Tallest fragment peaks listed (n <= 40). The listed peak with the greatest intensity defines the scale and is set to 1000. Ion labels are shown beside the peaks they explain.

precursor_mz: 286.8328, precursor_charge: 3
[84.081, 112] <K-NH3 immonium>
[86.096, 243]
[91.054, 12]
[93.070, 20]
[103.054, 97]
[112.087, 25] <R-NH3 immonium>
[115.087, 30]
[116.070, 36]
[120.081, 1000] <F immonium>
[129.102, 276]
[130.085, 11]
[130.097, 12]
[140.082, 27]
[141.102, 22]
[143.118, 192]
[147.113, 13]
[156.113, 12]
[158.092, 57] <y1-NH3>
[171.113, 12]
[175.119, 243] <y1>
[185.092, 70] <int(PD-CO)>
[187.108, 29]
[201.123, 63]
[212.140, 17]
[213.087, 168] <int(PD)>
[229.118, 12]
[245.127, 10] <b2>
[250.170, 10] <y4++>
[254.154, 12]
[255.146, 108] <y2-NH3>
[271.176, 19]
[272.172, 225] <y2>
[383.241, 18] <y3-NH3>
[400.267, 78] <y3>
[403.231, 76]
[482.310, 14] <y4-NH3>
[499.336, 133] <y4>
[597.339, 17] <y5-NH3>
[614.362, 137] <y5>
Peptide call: FPDVKPR
Match confidence: 99%
Runners-up: none close
PTMs: none; Chemical formula: C40H63N11O10; Calculated mass: 857.4759 Da; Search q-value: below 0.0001; Protein's organism: Toxoplasma gondii; Neutral mass: 857.477 Da; Residues the ladder does not order: F1-P2

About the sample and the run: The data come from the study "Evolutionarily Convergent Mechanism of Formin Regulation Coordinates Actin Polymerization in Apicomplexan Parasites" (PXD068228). This one is from Toxoplasma gondii ME49. Sample conditions: strain: ME49; extract: in-gel tryptic digest. The proteins had been digested by trypsin. Spectra were acquired on Orbitrap Eclipse.